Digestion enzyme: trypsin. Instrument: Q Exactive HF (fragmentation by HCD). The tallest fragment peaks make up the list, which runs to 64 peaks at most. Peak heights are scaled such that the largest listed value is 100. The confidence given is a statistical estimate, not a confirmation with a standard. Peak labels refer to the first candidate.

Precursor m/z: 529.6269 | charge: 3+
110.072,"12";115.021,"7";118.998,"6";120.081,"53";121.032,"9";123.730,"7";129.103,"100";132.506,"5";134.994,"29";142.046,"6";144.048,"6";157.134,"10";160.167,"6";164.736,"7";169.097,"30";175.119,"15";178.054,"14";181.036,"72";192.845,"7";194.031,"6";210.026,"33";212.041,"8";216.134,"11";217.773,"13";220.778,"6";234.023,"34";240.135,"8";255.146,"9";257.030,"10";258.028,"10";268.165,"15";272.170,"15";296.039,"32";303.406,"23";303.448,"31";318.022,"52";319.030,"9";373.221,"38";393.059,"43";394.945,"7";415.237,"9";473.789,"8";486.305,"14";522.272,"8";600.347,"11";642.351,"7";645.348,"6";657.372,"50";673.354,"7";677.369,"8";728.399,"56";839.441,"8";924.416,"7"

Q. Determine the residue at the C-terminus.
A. R, that is, arginine.

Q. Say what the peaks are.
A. 120.081 (immonium F); 175.119 (y1); 216.134 (b2); 255.146 (y2-NH3); 268.165 (int. PAV); 272.170 (y2); 373.221 (y3); 415.237 (int. PAVF); 486.305 (y4); 600.347 (y5); 657.372 (y6); 677.369 (y13-H2O^2); 728.399 (y7); 839.441 (y8-NH3)

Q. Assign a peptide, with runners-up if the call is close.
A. SKPAVFTQAGNITPR (near certain, 99%)

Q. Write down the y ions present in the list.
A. y1, y2, y3, y4, y5, y6 and y7.